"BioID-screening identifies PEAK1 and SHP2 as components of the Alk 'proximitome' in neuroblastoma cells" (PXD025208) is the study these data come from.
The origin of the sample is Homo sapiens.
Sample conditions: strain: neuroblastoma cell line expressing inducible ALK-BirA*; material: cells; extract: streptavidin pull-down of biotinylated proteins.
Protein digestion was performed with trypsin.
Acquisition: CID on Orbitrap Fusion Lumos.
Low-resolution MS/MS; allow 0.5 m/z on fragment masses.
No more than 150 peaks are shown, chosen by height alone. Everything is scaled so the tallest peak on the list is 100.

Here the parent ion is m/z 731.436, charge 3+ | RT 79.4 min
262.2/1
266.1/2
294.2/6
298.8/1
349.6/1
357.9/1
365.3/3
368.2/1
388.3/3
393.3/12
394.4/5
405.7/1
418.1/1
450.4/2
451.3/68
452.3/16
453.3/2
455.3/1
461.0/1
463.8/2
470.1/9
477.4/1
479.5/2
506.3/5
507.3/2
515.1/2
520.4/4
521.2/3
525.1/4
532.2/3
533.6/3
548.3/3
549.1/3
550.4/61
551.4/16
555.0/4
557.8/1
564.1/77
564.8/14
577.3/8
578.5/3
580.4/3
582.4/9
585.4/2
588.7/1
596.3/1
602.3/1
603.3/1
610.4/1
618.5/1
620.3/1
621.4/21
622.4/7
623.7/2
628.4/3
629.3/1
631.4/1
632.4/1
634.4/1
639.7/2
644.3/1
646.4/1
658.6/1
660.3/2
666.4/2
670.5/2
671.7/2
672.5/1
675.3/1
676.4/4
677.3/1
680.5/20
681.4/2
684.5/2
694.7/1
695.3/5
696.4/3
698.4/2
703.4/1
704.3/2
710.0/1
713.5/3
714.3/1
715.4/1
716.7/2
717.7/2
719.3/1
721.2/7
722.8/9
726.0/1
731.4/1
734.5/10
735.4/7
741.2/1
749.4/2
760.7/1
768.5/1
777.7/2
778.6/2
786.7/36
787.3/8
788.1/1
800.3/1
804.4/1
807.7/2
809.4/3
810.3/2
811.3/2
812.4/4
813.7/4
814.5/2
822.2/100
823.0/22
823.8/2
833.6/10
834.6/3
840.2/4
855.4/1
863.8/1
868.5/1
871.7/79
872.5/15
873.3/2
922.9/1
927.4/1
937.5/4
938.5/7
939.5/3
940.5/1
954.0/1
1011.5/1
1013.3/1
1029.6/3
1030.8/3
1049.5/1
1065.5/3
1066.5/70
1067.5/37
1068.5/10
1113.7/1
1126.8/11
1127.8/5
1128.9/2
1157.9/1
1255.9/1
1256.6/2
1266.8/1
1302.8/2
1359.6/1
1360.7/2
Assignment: [TMTpro]-FSGVNEQPPVVLAVK[TMTpro]
Posterior probability: 99%
Alternative assignments: none found
Modified residues: a TMTpro tag on the N-terminus and a TMTpro tag on K15; Molecular formula: C89[13C]14H168N20[15N]4O27; Share of listed intensity explained: 65%; Bonds covered: 10 of 14; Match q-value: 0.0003; Source protein: Protein ELYS (AHCTF1, Q8WYP5); Residues: 70-84; Species: Homo sapiens
Ions assigned:
- y1, 451.3
- y2, 550.4
- y2 13C, 551.4
- y8(2+), 564.1
- b8(2+), 582.4
- y3, 621.4
- y3 13C, 622.4
- b10(2+), 680.5
- b4, 695.3
- y4, 734.5
- y11(2+), 749.4
- b12(2+), 786.7
- b5, 809.4
- b13(2+), 822.2
- y5, 833.6
- y5 13C, 834.6
- b14(2+), 871.7
- b6, 938.5
- b6 13C, 939.5
- y7, 1029.6
- b7, 1066.5
- b7 13C, 1067.5
- y8, 1126.8
- y8 13C, 1127.8